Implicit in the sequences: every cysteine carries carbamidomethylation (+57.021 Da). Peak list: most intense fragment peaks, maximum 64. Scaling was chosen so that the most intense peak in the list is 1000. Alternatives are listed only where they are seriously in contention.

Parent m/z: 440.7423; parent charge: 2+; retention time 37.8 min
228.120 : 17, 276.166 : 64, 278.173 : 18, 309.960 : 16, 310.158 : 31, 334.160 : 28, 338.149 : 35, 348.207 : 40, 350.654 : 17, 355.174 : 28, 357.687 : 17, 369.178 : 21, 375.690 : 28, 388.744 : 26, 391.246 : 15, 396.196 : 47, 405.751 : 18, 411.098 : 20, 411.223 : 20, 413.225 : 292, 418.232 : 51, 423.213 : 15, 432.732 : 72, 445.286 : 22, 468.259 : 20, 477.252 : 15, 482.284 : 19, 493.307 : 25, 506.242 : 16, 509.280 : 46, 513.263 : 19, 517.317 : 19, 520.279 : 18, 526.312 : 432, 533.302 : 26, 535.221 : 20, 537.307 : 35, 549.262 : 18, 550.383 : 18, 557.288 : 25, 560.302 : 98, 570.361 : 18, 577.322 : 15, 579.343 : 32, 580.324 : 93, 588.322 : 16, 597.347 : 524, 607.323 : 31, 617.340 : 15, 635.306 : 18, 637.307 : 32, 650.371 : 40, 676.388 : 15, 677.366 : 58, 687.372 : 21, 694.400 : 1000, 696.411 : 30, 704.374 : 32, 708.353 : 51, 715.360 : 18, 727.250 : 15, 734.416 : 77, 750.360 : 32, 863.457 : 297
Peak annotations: 276.166 y2+; 355.174 b3+; 396.196 y3-NH3+; 413.225 y3+; 468.259 b4+; 509.280 y4-NH3+; 526.312 y4+; 579.343 y5-H2O+; 580.324 y5-NH3+; 597.347 y5+; 676.388 y6-H2O+; 677.366 y6-NH3+; 694.400 y6+
Candidate: WPAIHTR (0.99)
Mass error: -1.7 ppm
Cleavages seen: 5 of 6
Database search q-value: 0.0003
Measured neutral mass: 879.470 Da
Peptide ends: one end was not made by the enzyme

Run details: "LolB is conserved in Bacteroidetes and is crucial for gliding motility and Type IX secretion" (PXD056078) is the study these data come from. The sample material stems from Flavobacterium johnsoniae. Protein digestion was performed with trypsin. Which instrument? timsTOF Pro.